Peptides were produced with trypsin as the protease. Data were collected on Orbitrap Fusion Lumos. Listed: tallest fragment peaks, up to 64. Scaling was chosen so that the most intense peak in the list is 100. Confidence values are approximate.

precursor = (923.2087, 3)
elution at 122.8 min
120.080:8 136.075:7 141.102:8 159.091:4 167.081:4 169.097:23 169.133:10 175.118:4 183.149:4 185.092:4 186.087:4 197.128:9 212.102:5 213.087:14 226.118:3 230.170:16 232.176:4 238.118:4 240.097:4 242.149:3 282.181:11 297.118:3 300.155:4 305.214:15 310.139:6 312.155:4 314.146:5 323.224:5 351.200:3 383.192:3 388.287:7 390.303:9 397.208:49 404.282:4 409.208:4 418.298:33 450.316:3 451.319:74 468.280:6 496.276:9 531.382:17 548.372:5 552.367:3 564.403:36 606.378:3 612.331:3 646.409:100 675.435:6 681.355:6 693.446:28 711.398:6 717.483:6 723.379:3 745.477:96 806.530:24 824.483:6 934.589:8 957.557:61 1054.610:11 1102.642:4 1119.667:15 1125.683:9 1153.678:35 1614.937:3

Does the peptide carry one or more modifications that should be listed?
Yes, the peptide bears a TMTpro tag on the N-terminus and a TMTpro tag on K20.

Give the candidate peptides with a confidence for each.
(tmtpro)-LIDVPDPVPALDVGQQLEIK(tmtpro)
Certainty: very high, 99%

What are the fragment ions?
646.41 (b3) | 745.48 (b4) | 451.32 (y1) | 957.56 (b6) | 397.21 (internal PALD) | 564.40 (y2) | 1153.68 (b8) | 418.30 (b1) | 693.45 (y3) | 806.53 (y4) | 169.10 (internal PA) | 531.38 (b2) | 305.21 (cleaved tag) | 1119.67 (y7) | 213.09 (internal PD) | 282.18 (internal PAL) | 1054.61 (b7) | 169.13 (internal VP-CO) | 390.30 (a1) | 1125.68 (a8) | 496.28 (internal PALDV) | 197.13 (internal VP) | 934.59 (y5) | 141.10 (internal PA-CO) | 675.44 (y3-H2O) | 717.48 (a4) | 310.14 (internal PDP) | 314.15 (internal GQQ) | 186.09 (internal GQ) | 1102.64 (y7-NH3) | 312.16 (internal DVP) | 409.21 (internal VPDP) | 185.09 (internal PD-CO) | 300.16 (internal ALD) | 242.15 (internal QL) | 1614.94 (y12)

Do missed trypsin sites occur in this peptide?
No missed sites.

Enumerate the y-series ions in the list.
y1, y2, y3, y4, y5, y7 and y12.